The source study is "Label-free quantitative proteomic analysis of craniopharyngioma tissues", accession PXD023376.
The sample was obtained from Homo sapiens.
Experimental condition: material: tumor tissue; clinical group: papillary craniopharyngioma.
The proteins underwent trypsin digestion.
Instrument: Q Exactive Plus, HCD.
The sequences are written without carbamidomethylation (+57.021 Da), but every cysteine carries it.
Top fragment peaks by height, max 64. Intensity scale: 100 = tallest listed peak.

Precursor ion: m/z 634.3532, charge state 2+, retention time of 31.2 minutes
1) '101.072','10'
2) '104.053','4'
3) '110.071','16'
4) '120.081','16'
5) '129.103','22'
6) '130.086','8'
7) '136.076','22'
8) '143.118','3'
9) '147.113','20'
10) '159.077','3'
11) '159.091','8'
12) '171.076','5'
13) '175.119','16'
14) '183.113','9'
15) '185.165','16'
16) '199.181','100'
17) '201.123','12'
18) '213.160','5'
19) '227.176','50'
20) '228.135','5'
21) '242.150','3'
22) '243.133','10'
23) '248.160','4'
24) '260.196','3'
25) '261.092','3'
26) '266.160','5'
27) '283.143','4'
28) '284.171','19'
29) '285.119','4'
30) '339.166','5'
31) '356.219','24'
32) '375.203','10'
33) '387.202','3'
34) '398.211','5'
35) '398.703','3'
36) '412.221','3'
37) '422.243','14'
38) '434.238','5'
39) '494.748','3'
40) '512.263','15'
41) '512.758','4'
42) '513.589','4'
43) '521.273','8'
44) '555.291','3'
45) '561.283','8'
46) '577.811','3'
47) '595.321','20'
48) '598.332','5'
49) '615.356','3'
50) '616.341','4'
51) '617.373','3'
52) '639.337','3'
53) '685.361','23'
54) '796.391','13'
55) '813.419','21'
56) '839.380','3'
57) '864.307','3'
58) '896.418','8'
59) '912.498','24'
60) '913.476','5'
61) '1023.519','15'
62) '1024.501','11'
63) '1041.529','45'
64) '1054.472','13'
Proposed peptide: LIEVQSNSLHK - confident
Error: -1.1 ppm
Backbone bonds with an ion: 8 of 10
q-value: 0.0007
Peak labels: 101.07 Q immonium; 110.07 H immonium; 129.10 y1-H2O; 130.09 y1-NH3; 147.11 y1; 183.11 int. SL-H2O; 199.18 a2; 201.12 int. SL; 227.18 b2; 228.14 int. VQ; 243.13 int. IE; 266.16 y2-H2O; 284.17 y2; 356.22 b3; 398.21 y7-H2O++; 398.70 y7-NH3++; 512.26 y9-H2O++; 512.76 y9-NH3++; 521.27 y9++; 577.81 y10++; 598.33 y5; 685.36 y6; 796.39 y7-NH3; 813.42 y7; 912.50 y8; 1023.52 y9-H2O; 1024.50 y9-NH3; 1041.53 y9